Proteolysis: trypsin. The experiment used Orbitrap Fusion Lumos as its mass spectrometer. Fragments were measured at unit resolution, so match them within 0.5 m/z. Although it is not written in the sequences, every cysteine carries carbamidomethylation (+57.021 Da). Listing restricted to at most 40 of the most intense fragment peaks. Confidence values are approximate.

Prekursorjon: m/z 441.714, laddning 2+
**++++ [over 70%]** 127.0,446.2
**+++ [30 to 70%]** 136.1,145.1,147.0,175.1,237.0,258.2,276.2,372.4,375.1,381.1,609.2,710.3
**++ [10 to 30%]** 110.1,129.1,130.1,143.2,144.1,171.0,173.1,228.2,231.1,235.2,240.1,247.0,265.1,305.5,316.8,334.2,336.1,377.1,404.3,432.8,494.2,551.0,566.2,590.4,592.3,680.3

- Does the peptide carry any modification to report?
  No, none.

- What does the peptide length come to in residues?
  Residue count: 8.

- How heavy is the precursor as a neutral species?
  881.413 Da, found by subtracting 1.00728 from the m/z and multiplying the difference by 2.

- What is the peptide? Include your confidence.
  1. GDTYAVEK	high

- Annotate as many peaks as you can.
  y1-H2O: 129.1
Imm-Y: 136.1
a2: 145.1
y1: 147.0
b2: 173.1
y2: 276.2
y3: 375.1
precursor-H2O++: 432.8
y4: 446.2
y5-NH3: 592.3
y5: 609.2
y6: 710.3